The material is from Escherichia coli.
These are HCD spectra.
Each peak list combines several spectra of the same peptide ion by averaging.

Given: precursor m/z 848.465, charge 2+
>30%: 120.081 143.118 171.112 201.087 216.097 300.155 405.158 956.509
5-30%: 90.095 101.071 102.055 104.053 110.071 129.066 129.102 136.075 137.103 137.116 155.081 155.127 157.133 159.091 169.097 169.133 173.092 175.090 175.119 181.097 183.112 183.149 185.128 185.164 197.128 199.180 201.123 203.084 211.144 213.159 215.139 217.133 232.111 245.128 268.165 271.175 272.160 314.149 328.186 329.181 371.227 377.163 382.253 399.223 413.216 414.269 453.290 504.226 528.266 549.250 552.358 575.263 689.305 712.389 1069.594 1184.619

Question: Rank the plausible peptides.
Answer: VAEVIDIPFC(+57.02)VAGGIK(+8.01) - high

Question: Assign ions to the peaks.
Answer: 155.127 -> y1+ | 382.253 -> y4+ | 453.290 -> y5+ | 552.358 -> y6+ | 712.389 -> y7+ | 956.509 -> y9+ | 1069.594 -> y10+ | 1184.619 -> y11+ | 171.112 -> b2+ | 300.155 -> b3+ | 399.223 -> b4+ | 137.116 -> y1-H2O+ | 143.118 -> a2+ | 272.160 -> a3+ | 371.227 -> a4+ | 101.071 -> internal AG-CO | 129.066 -> internal AG | 173.092 -> internal AE-CO | 183.149 -> internal IP-CO | 185.164 -> internal VI-CO | 201.087 -> internal AE | 211.144 -> internal IP | 213.159 -> internal VI | 217.133 -> internal PF-CO | 245.128 -> internal PF | 328.186 -> internal VID | 405.158 -> internal PFC(+57.02) | 504.226 -> internal PFC(+57.02)V | 575.263 -> internal PFC(+57.02)VA | 102.055 -> imm. E | 120.081 -> imm. F